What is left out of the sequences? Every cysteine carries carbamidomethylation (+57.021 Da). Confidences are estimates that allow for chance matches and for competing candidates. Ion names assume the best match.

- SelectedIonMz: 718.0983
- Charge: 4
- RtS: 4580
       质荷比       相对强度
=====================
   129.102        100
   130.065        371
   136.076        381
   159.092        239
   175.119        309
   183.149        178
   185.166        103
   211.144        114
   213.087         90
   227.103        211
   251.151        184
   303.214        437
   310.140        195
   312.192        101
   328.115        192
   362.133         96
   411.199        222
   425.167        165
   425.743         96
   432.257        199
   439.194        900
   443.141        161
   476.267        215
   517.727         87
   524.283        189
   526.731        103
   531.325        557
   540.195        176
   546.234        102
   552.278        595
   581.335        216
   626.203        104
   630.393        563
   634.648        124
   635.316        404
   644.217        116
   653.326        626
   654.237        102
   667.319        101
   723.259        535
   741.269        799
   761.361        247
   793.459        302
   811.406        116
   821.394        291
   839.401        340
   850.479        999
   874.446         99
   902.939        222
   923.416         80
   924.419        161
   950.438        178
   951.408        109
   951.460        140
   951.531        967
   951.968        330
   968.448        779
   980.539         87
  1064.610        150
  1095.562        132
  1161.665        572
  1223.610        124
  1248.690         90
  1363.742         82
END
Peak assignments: [(136.076, "Imm-Y"), (159.092, "Imm-W"), (175.119, "y1"), (183.149, "internal PL-CO"), (211.144, "internal PL"), (213.087, "internal PD"), (227.103, "internal EP"), (251.151, "internal HL"), (303.214, "y2"), (310.140, "internal PPD"), (312.192, "internal PLT"), (328.115, "internal PDD"), (411.199, "b7-H2O++"), (425.167, "internal PPDD"), (425.743, "y7++"), (432.257, "y3"), (439.194, "b4"), (443.141, "internal PDDD"), (476.267, "y8++"), (524.283, "a5"), (531.325, "y4"), (540.195, "internal PPDDD"), (552.278, "b5"), (581.335, "y10++"), (630.393, "y5"), (634.648, "y18+++"), (635.316, "b6-H2O"), (653.326, "b6"), (793.459, "y6"), (811.406, "a7"), (821.394, "b7-H2O"), (839.401, "b7"), (850.479, "y7"), (902.939, "y17++"), (950.438, "b8-H2O"), (951.460, "y18++"), (951.531, "y8"), (968.448, "b8"), (1064.610, "y9"), (1161.665, "y10"), (1248.690, "y11")]
Sequence: DSVHLTWEPPDDDGGSPLTGYVVEKR (firm, 99%)
Modified residues: none; Theoretical neutral mass: 2868.3566 Da; Mass error: +2.6 ppm; Matched intensity: 76%; Cleavages seen: 17 of 25; Protein: Titin (TTN, Q8WZ42); Species: Homo sapiens; Precursor neutral mass: 2868.364 Da

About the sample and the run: Material from Homo sapiens was analysed. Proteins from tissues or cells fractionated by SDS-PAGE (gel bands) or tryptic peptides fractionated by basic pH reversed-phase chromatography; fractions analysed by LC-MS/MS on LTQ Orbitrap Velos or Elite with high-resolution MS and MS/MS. The proteins had been digested by trypsin. For these spectra the fragmentation method was HCD.